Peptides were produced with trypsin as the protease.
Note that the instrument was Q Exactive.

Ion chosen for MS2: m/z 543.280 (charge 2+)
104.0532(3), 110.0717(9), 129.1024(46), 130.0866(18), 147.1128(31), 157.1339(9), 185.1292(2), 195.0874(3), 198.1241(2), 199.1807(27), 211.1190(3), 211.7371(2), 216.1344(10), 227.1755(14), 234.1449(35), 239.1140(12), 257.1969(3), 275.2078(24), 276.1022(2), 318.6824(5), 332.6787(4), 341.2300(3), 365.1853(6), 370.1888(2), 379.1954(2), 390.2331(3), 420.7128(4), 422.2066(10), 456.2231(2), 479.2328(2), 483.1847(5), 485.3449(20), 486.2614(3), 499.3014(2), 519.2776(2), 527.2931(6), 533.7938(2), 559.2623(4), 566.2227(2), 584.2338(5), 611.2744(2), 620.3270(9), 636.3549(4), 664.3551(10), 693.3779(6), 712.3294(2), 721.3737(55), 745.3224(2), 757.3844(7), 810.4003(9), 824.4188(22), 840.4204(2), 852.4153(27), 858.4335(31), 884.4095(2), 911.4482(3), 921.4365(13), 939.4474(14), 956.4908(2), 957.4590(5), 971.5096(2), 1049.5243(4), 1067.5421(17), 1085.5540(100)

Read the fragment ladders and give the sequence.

Precursor record: m/z 543.280 | charge 2+ | neutral mass 1084.545 Da.

The y series goes from the C-terminus, and its starting value is water plus a proton (19.018):
y1 147.1128: +128.0950 = K
y2 234.1449: +87.0321 = S
y3 365.1853: +131.0404 = M
y4 422.2066: +57.0213 = G
y5 559.2623: +137.0557 = H
y 745.3224: +186.0601 = possibly W, or A + D, or E + G
From the final y ion to the whole peptide (MH+): 340.23 = an unassigned stretch

b ladder (N-terminus first), start = proton (1.007):
b2 185.1292: +184.1219 = possibly A + L/I
b3 341.2300: +156.1008 = R
b 527.2931: +186.0631 = possibly W, or A + D, or E + G
b 664.3551: +137.0620 = H
b 721.3737: +57.0186 = G
b 852.4153: +131.0416 = M
b 939.4474: +87.0321 = S
What is left from the last b ion to MH+ less water: 128.09 = K

Combined: [184.1219 Da]R[186.0631 Da]HGMSK. These steps give only the mass of each gap.

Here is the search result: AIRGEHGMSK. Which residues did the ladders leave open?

AI weighs 184.121, for the gap of 184.1219.
GE weighs 186.064, for the gap of 186.0631.
Its calculated mass is 1084.545 Da, and the precursor gives 1084.545.

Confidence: near certain, 99%
Matched peaks:
  1085.5540 parent+
  721.3737 b7+
  129.1024 y1-H2O+
  234.1449 y2+
  147.1128 y1+
  852.4153 b8+
  824.4188 a8+
  130.0866 y1-NH3+
  939.4474 b9+
  921.4365 b9-H2O+
  216.1344 y2-H2O+
  664.3551 b6+
  422.2066 y4+
  110.0717 immonium H
  157.1339 a2+
  527.2931 b5+
  365.1853 y3+
  693.3779 a7+
  559.2623 y5+
  332.6787 b6++
  636.3549 a6+
  104.0532 immonium M
  341.2300 b3+
  911.4482 a9+
  884.4095 y8-NH3+
  276.1022 GMS internal
  745.3224 y7+
  499.3014 a5+
  185.1292 b2+